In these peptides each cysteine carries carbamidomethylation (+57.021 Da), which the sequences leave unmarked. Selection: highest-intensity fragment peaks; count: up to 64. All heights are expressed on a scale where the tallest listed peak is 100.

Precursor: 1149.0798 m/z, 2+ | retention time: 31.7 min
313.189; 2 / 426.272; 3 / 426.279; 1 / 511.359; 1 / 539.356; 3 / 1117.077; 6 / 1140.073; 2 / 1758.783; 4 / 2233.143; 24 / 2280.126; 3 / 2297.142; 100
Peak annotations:
- 313.19: b_3
- 426.27: b_4
- 511.36: a_5
- 539.36: b_5
- 1117.08: prec-CH4SO 2+
- 1140.07: prec-H2O 2+
- 1758.78: y_18
- 2297.14: prec
Likeliest peptide: NVVLIPQSAHGTNPASAAM[+15.9949]AGM[+15.9949]K
Chance of being right: 60%
Not ruled out: anything else [40%]
Neutral mass: 2296.145 Da

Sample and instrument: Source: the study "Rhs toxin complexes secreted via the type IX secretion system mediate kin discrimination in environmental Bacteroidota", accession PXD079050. The sample derives from Chryseobacterium nematophagum. Experimental condition: material: culture supernatant (secreted proteins); time: overnight culture; extract: TCA precipitation. Digestion protease: trypsin. The experiment used timsTOF HT as its mass spectrometer.